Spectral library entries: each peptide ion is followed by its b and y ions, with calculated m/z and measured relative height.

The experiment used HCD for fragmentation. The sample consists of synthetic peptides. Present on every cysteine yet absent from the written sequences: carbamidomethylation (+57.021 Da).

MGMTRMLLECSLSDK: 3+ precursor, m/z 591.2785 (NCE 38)
147.113 : 71 (y1) | 189.069 : 28 (b2) | 262.140 : 58 (y2) | 289.133 : 7 (b5 2+) | 320.110 : 3 (b3) | 349.172 : 100 (y3)
355.163 : 6 (y6 2+) | 462.256 : 28 (y4) | 549.288 : 37 (y5) | 577.258 : 35 (b5) | 708.299 : 25 (b6) | 709.319 : 42 (y6)
726.863 : 12 (y12 2+) | 792.383 : 11 (y13 2+) | 820.894 : 47 (y14 2+) | 821.383 : 75 (b7) | 838.361 : 28 (y7) | 934.467 : 17 (b8)
951.445 : 17 (y8) | 1063.510 : 7 (b9) | 1195.570 : 4 (y10) | 1351.671 : 7 (y11)

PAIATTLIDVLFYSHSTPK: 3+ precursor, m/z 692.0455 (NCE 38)
147.113 : 12 (y1) | 169.097 : 100 (b2) | 244.166 : 32 (y2) | 282.181 : 36 (b3) | 345.213 : 13 (y3) | 353.218 : 18 (b4)
432.245 : 9 (y4) | 454.266 : 13 (b5) | 555.314 : 18 (b6) | 569.304 : 22 (y5) | 656.336 : 36 (y6) | 668.398 : 24 (b7)
781.482 : 11 (b8) | 819.400 : 39 (y7) | 896.509 : 33 (b9) | 966.468 : 63 (y8) | 1079.552 : 34 (y9) | 1178.620 : 10 (y10)
1293.647 : 22 (y11) | 1406.731 : 8 (y12)

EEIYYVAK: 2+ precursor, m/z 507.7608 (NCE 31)
147.113 : 30 (y1) | 218.150 : 28 (y2) | 259.092 : 19 (b2) | 317.218 : 28 (y3) | 322.176 : 7 (y5 2+) | 372.177 : 4 (b3)
378.718 : 15 (y6 2+) | 443.239 : 5 (y7 2+) | 480.282 : 64 (y4) | 643.345 : 100 (y5) | 756.429 : 38 (y6)